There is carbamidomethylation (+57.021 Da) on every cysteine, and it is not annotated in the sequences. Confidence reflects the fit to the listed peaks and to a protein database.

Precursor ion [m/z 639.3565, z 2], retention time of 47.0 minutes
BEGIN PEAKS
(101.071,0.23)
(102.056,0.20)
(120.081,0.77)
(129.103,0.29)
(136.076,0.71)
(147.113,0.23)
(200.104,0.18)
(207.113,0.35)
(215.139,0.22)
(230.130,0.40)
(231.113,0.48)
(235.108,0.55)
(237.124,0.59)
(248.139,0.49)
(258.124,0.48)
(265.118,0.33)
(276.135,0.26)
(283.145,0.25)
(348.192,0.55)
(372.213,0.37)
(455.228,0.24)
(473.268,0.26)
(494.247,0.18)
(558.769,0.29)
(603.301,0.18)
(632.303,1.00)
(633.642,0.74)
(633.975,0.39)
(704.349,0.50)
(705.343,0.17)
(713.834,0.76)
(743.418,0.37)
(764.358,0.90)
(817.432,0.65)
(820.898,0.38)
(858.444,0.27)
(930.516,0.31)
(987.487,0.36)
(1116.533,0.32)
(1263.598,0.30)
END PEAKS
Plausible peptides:
  SFLIITHYQR - 99%
PTMs: none
Elemental formula: C60H92N16O15
Monoisotopic mass: 1276.6928 Da
Precursor error: +4.4 ppm
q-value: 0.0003
From protein: Fe-S cluster assembly ATPase SufC (sufC, A0ABT6TFQ2)
Position in protein: 198-207
Precursor neutral mass: 1276.698 Da
Order taken from the database: S1-F2, H7-R10
Ions assigned: {"immonium Q": 101.07, "immonium F": 120.08, "immonium Y": 136.08, "a2": 207.11, "b2": 235.11, "b3": 348.19, "y4": 603.30, "y5": 704.35, "y6": 817.43, "y7": 930.52}

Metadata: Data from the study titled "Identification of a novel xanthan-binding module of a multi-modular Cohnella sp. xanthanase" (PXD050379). This one is from Cohnella sp. The enzyme used for digestion was trypsin. Instrument: Q Exactive HF, HCD.